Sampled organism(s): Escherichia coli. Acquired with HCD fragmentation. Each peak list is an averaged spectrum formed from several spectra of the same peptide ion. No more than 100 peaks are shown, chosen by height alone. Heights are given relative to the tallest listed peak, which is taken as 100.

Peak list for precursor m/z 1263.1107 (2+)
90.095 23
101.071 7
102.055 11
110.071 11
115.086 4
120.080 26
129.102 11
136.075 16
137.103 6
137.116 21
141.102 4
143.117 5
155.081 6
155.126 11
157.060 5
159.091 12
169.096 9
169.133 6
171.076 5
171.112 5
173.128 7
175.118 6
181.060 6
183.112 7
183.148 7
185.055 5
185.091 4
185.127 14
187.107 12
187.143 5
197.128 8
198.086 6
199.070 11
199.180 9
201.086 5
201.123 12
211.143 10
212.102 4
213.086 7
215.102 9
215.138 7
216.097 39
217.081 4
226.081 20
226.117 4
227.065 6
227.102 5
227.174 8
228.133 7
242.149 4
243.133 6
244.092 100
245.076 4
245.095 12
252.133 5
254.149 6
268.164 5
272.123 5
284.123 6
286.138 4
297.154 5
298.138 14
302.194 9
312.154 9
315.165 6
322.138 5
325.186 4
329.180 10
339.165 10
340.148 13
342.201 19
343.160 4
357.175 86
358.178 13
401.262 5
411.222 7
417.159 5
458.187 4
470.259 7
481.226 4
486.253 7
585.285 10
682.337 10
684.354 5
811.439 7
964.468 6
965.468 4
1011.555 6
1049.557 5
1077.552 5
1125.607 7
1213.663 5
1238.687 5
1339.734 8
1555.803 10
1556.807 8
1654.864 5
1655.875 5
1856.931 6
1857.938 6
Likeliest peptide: NELLDVSDVSETIN(+0.98)SIR(+0.98)EDVFK(+0.98)
Confidence: 0.60
Alternative assignments: -
Fragment matches:
| m/z | ion |
|---|---|
| 102.06 | Imm-E |
| 120.08 | Imm-F |
| 216.10 | a2 |
| 226.08 | b2-H2O |
| 227.07 | b2-NH3 |
| 244.09 | b2 |
| 245.10 | b2 isotope |
| 329.18 | a3 |
| 339.17 | b3-H2O |
| 340.15 | b3-NH3 |
| 342.20 | internal LLD |
| 357.18 | b3 |
| 358.18 | b3 isotope |
| 417.16 | internal DVSD |
| 470.26 | b4 |
| 585.29 | b5 |
| 684.35 | b6 |